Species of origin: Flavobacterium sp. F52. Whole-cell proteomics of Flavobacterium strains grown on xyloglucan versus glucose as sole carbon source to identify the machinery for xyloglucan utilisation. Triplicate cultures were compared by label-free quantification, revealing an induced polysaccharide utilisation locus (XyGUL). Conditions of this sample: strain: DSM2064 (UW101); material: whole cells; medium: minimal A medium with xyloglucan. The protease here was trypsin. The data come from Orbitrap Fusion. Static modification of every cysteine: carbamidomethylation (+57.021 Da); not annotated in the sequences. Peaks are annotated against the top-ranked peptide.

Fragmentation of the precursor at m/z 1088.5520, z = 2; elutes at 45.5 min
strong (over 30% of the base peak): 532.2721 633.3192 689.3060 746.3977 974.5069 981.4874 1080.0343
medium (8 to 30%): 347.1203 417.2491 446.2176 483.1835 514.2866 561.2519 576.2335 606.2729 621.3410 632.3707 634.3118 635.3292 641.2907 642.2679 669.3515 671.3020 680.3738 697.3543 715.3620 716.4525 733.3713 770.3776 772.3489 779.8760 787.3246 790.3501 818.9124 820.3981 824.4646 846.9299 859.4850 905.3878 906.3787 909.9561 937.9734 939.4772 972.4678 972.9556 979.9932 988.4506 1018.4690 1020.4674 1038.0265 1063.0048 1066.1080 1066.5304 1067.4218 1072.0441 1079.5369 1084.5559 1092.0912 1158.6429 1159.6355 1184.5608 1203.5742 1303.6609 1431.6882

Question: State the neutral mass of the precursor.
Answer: Mass (neutral) 2175.089 Da, computed as (m/z − 1.00728) × 2.

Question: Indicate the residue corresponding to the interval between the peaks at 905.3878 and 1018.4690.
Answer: A difference of 113.0812 is observed; it matches leucine or isoleucine (L/I), residue mass 113.0841.

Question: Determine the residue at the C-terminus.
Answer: Arginine, written R.

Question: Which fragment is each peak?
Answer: 417.2491 is y3 +IER, 532.2721 is y4 +D, 633.3192 is y5 +T, 746.3977 is y6 +I, 859.4850 is y7 +I, 974.5069 is y8 +D, 1158.6429 is y10 +AI, 937.9734 is y17²⁺, 981.4874 is y18²⁺ +S, 1038.0265 is y19²⁺ +L, 446.2176 is b5, 561.2519 is b6 +D, 689.3060 is b7 +Q, 790.3501 is b8 +T, 905.3878 is b9 +D, 1018.4690 is b10 +L, 972.4678 is y18-H2O²⁺, 972.9556 is y18-NH3²⁺, 671.3020 is b7-H2O, 772.3489 is b8-H2O, 1184.5608 is b12-H2O, 1079.5369 is precursor-H2O²⁺, 1080.0343 is precursor-NH3²⁺, 347.1203 is int(SGSD)

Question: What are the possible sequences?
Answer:
- TLSGSDQTDLAIDIITDIER - very high